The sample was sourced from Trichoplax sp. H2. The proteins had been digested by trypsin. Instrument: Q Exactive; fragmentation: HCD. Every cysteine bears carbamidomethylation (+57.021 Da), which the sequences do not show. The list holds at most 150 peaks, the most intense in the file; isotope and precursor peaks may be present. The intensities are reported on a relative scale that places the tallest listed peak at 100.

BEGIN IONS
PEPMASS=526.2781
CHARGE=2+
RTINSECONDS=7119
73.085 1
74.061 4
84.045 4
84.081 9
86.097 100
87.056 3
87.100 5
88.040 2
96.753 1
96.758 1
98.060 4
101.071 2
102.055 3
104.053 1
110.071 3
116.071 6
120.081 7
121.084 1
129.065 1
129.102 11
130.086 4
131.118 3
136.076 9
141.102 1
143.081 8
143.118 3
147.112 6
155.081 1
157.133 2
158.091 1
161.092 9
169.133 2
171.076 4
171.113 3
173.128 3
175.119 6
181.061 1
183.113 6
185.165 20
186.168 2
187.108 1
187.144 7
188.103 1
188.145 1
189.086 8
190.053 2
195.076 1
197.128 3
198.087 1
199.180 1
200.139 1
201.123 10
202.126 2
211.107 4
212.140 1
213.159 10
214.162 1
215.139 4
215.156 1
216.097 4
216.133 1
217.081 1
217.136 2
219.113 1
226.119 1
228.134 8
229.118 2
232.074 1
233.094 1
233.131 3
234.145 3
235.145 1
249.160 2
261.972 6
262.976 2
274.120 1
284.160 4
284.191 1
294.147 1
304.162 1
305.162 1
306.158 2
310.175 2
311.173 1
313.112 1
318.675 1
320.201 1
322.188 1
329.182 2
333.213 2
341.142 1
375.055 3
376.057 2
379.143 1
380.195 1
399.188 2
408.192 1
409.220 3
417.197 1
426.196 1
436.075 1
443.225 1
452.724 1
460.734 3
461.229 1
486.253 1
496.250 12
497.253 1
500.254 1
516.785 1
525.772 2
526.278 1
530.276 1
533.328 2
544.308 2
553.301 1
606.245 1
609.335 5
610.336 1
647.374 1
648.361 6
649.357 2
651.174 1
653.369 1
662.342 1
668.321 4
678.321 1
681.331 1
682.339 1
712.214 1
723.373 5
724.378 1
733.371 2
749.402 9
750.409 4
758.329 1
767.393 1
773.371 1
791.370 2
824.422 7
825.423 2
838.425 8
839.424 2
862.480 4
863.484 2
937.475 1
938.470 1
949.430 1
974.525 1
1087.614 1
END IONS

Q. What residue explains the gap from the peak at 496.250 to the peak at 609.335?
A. The spacing comes out at 113.085. That corresponds to leucine or isoleucine (L/I), residue mass 113.084.

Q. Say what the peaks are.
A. 86.097 Imm-L/I | 496.250 y4 | 228.134 b2 | 824.422 y7 | 120.081 Imm-F | 175.119 y1 | 87.100 Imm-L/I isotope | 723.373 y6 | 609.335 y5 | 74.061 Imm-T | 211.107 b2-NH3 | 87.056 Imm-N | 460.734 y8-H2O 2+ | 409.220 y3 | 329.182 b3 | 825.423 y7 isotope | 426.196 b4-NH3 | 158.091 y1-NH3 | 724.378 y6 isotope | 200.139 a2 | 526.278 p 2+ | 443.225 b4 | 497.253 y4 isotope | 305.162 y2-NH3 | 461.229 y8-NH3 2+ | 610.336 y5 isotope | 311.173 b3-H2O | 322.188 y2 | 121.084 Imm-F isotope

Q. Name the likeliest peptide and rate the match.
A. LNTNISSFR, probability 99%
Probably mixed in: STLTDSLVSK/2 at m/z 525.79, with 147.112 y1 | 189.086 b2 | 234.145 y2 | 333.213 y3 | 533.328 y5 | 749.402 y7 | 862.480 y8